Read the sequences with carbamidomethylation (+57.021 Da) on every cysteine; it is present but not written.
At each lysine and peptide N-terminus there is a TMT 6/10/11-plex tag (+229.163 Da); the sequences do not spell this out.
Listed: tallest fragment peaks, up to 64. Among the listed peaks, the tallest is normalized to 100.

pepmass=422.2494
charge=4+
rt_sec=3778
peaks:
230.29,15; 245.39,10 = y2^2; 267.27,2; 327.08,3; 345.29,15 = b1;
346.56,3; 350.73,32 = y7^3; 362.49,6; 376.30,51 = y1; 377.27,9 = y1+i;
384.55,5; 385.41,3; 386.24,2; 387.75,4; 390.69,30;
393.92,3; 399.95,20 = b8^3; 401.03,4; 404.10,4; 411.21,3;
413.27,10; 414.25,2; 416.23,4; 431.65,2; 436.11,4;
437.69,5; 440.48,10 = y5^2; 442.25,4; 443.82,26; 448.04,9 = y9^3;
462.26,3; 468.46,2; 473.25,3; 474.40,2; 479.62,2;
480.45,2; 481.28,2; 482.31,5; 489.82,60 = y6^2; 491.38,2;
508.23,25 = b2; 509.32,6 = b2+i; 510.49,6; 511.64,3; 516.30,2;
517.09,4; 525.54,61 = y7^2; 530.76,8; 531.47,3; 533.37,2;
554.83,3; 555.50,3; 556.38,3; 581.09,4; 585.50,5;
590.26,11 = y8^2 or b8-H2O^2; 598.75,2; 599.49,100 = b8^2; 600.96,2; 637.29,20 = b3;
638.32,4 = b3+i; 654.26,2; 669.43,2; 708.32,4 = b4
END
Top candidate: DYEAVRPHLK - 99%
Modifications: only the fixed ones
Molecular formula: C71[13C]8H126N18[15N]2O20
Precursor error: +1.1 ppm
Explained intensity: 67%
Cleavages seen: 7 of 9
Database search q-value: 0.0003
Source protein: Dynein heavy chain 2 (PAPYR_7518, A0ABQ8UCZ1)
Precursor neutral mass: 1684.968 Da

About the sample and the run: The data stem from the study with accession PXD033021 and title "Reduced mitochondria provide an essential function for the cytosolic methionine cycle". The sample analysed here came from Paratrimastix pyriformis. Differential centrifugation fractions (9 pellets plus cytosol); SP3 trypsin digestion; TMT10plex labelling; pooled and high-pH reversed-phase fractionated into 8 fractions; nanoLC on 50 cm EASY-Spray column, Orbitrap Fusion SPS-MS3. Proteins were digested with trypsin. Data were collected with CID fragmentation on Orbitrap Fusion. Fragment tolerance: 0.5 m/z.